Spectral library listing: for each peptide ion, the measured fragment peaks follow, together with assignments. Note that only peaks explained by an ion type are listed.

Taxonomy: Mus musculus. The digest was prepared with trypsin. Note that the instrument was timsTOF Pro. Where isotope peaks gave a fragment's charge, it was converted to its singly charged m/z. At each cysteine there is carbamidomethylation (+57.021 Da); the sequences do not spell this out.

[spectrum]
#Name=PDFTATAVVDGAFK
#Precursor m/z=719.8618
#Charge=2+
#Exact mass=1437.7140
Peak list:
> 360.154 / 77 = b3
> 422.238 / 67 = y4
> 443.192 / 41 = b4-H2O
> 461.201 / 76 = b4
> 514.228 / 48 = b5-H2O
> 532.238 / 77 = b5
> 537.265 / 85 = y5
> 636.334 / 77 = y6
> 735.401 / 119 = y7
> 806.438 / 167 = y8
> 907.485 / 218 = y9
> 978.522 / 144 = y10
> 1079.571 / 95 = y11
> 1438.717 / 999 = parent
Match probability: 99%

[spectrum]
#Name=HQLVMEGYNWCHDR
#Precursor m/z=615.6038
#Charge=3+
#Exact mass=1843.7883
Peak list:
> 266.123 / 156 = b2
> 361.198 / 277 = b3-H2O
> 379.206 / 248 = b3
> 427.203 / 244 = y3
> 478.277 / 753 = b4
> 587.236 / 836 = y4
> 725.289 / 162 = y11-NH3^2+
> 738.357 / 209 = b6
> 773.313 / 867 = y5
> 795.381 / 999 = b7
> 887.359 / 972 = y6
> 958.438 / 165 = b8
> 1050.420 / 351 = y7
> 1107.441 / 476 = y8
> 1219.468 / 201 = y9-NH3
> 1367.524 / 331 = y10
> 1690.708 / 204 = y13-NH3
Match probability: 99%

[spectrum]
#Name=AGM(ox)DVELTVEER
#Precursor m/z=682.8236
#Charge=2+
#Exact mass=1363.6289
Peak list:
> 276.100 / 82 = b3
> 304.159 / 100 = y2
> 362.138 / 60 = internal-M(ox)DV
> 391.127 / 332 = b4
> 419.160 / 58 = internal-GM(ox)DV
> 426.195 / 97 = b5-CH4SO
> 433.203 / 200 = y3
> 462.201 / 144 = a5
> 490.192 / 215 = b5
> 532.269 / 179 = y4
> 615.303 / 65 = y5-H2O
> 619.242 / 109 = b6
> 633.319 / 543 = y5
> 673.816 / 80 = parent-H2O^2+
> 746.403 / 647 = y6
> 815.355 / 45 = b8-H2O
> 857.430 / 76 = y7-H2O
> 875.447 / 999 = y7
> 914.426 / 57 = b9-H2O
> 974.515 / 307 = y8
> 1089.542 / 401 = y9
> 1236.576 / 66 = y10
Match probability: 99%

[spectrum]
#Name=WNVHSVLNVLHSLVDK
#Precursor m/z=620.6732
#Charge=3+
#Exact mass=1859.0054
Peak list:
> 301.127 / 431 = b2
> 558.647 / 174 = y15^3+
> 561.325 / 800 = y5
> 569.339 / 184 = y10^2+
> 662.385 / 438 = y12^2+
> 698.381 / 858 = y6
> 706.336 / 405 = b6-NH3
> 723.359 / 191 = b6
> 811.465 / 469 = y7
> 837.460 / 186 = y15^2+
> 857.453 / 184 = b15^2+
> 950.493 / 617 = b8
> 1049.553 / 213 = b9
> 1386.720 / 169 = b12
> 1442.789 / 188 = y13-H2O
> 1460.821 / 999 = y13
> 1499.819 / 251 = b13
> 1559.891 / 370 = y14
Match probability: 99%